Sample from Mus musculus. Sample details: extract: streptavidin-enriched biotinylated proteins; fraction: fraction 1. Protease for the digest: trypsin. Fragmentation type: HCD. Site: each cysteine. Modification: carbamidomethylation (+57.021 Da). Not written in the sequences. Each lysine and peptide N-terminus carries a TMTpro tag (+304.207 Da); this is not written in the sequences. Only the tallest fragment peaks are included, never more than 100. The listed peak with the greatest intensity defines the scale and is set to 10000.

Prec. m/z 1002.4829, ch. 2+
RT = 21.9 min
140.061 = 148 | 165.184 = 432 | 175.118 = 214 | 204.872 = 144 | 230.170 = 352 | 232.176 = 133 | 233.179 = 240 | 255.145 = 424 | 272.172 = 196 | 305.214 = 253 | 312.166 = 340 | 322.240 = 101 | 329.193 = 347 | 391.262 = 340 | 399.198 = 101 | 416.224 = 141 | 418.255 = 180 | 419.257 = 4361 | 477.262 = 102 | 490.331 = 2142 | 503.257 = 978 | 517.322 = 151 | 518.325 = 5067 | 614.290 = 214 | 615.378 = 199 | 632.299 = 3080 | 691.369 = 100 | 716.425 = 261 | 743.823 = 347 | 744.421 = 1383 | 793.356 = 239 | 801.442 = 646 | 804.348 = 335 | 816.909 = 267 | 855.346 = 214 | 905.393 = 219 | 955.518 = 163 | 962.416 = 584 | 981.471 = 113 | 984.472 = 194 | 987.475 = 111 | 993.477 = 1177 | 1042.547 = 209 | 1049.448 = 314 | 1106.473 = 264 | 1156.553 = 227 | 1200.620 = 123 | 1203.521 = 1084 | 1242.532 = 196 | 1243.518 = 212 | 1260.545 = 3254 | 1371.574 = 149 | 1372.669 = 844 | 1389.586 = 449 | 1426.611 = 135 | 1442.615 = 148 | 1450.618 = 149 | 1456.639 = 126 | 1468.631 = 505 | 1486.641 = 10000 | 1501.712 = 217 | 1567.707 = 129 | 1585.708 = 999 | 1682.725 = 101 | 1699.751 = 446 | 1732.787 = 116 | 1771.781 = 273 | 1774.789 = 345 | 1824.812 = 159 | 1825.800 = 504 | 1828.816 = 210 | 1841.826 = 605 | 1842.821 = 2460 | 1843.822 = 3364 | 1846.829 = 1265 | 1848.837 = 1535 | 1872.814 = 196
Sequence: NVPEGPGSGTGDESSGPR (99%)
PTMs: only the fixed ones
Formula: C75[13C]7H131N23[15N]2O33
Backbone bonds with an ion: 16 of 17
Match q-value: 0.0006
Protein match: Spectrin beta chain (Sptbn2, Q68FG2)
Location: 2162-2179
Precursor neutral mass: 2002.951 Da
Residues whose order the peaks leave open: G11-D12
Ion assignments: 1486.641 is y16; 518.325 is b2; 419.257 is b1; 1260.545 is y14; 632.299 is y6; 490.331 is a2; 744.421 is b4; 993.477 is prec-H2O(2+); 1203.521 is y13; 1585.708 is y17; 503.257 is y5; 1372.669 is b12; 801.442 is b5; 962.416 is y10; 1468.631 is y16-H2O; 1389.586 is y15; 255.145 is y2-NH3; 743.823 is y16(2+); 329.193 is y3; 391.262 is a1; 312.166 is y3-NH3; 804.348 is y8; 1049.448 is y11; 1106.473 is y12; 716.425 is a4; 305.214 is cleaved tag; 793.356 is y17(2+); 905.393 is y9; 1501.712 is b13; 614.290 is y6-H2O; 175.118 is y1; 1243.518 is y14-NH3; 1042.547 is b8; 615.378 is b3; 1242.532 is y14-H2O; 272.172 is y2; 955.518 is b7; 1371.574 is y15-H2O; 416.224 is y4; 1567.707 is y17-H2O; 1200.620 is b10; 1732.787 is b16; 399.198 is y4-NH3